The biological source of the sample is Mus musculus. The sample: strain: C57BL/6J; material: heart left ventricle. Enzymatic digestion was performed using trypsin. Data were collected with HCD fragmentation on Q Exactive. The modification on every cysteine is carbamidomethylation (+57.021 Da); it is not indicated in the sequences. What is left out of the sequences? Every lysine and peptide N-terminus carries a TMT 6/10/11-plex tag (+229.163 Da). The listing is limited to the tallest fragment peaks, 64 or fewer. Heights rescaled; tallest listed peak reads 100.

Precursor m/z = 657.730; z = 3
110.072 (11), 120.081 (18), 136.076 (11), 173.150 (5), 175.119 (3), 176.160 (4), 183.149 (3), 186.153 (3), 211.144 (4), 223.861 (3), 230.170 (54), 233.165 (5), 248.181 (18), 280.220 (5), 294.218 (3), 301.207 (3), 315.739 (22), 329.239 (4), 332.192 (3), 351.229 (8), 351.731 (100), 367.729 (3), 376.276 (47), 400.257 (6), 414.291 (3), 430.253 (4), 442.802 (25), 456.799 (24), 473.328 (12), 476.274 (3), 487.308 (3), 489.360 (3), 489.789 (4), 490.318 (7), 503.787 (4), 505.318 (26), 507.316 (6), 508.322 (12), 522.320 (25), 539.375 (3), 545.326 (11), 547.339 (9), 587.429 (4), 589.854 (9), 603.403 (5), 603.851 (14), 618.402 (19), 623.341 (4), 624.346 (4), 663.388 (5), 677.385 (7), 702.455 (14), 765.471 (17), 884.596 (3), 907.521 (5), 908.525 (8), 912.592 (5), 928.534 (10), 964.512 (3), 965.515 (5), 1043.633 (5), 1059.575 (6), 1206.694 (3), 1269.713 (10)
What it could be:
* KDPLMYFIEK	90%
Formula: C85[13C]12H154N15[15N]3O22S
Share of listed intensity explained: 63%
Backbone bonds with an ion: 9 of 9
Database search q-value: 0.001
Protein match: Myomesin 2 (Myom2, Q14BI5)
Protein's organism: Mus musculus
Observed mass: 1970.168 Da
Order taken from the database: none
Ions assigned: 376.276 (y(1)) | 505.318 (y(2)) | 618.402 (y(3)) | 765.471 (y(4)) | 928.534 (y(5)) | 1059.575 (y(6)) | 1269.713 (y(8)) | 587.429 (b(1)) | 294.218 (b(1)^2) | 702.455 (b(2)) | 351.731 (b(2)^2) | 400.257 (b(3)^2) | 912.592 (b(4)) | 456.799 (b(4)^2) | 1043.633 (b(5)) | 522.320 (b(5)^2) | 1206.694 (b(6)) | 603.851 (b(6)^2) | 677.385 (b(7)^2) | 487.308 (y(2)-18) | 884.596 (a(4)) | 183.149 (int. PL-28) | 211.144 (int. PL) | 120.081 (Imm-F) | 136.076 (Imm-Y) | 230.170 (whole tag)